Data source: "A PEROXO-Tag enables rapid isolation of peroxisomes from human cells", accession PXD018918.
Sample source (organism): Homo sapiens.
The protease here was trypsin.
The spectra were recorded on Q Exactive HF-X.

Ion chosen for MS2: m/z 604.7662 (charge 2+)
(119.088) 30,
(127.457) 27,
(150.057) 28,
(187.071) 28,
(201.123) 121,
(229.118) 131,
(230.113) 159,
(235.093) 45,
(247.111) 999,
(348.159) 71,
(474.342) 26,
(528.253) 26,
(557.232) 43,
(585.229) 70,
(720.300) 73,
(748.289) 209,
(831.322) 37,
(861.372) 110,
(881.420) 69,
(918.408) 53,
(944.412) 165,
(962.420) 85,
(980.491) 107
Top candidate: IC(mmts)ANHYITPM [very high]
Modified residues: methylthio (MMTS) blocking on C2 | Monoisotopic mass: 1207.5188 Da | Intensity explained: 68% | Bonds covered: 5 of 9 | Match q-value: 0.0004 | Source protein: Ran-specific GTPase-activating protein (RANBP1, P43487) | Protein's organism: Homo sapiens | Measured neutral mass: 1207.518 Da | Specificity: one end was not made by the enzyme | Order not fixed by the main ion series: I1-H5
Marked peaks: 150.057 y1, 235.093 a2, 247.111 y2, 348.159 y3, 528.253 NHYI internal, 557.232 a5, 585.229 b5, 748.289 b6, 861.372 b7, 944.412 b8-H2O, 962.420 b8